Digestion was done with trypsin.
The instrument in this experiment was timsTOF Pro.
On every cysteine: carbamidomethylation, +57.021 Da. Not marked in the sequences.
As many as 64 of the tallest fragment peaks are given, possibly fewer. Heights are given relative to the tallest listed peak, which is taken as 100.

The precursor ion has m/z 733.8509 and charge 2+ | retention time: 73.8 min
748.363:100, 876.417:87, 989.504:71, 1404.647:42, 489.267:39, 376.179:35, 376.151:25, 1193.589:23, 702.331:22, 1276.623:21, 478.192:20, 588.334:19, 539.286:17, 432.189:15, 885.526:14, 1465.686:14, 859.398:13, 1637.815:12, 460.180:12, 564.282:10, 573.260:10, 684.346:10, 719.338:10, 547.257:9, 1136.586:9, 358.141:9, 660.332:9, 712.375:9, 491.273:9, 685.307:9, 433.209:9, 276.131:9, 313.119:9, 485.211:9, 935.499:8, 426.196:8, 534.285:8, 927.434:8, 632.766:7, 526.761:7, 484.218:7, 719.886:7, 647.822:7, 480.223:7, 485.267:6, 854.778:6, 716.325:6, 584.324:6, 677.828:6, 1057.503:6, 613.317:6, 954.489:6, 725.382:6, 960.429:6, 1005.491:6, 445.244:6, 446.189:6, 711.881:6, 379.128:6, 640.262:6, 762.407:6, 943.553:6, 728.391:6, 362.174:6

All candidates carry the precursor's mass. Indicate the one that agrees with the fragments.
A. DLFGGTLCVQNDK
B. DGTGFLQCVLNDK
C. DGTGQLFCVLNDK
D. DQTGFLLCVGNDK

B, i.e. DGTGFLQCVLNDK.

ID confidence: very high
Labelled peaks: 313.119: b4-H2O+ | 376.179: y3+ | 460.180: b5-H2O+ | 478.192: b5+ | 489.267: y4+ | 573.260: b6-H2O+ | 588.334: y5+ | 647.822: y11++ | 719.338: b7+ | 748.363: y6+ | 859.398: y7-NH3+ | 876.417: y7+ | 960.429: b9-H2O+ | 989.504: y8+ | 1136.586: y9+ | 1193.589: y10+ | 1276.623: y11-H2O+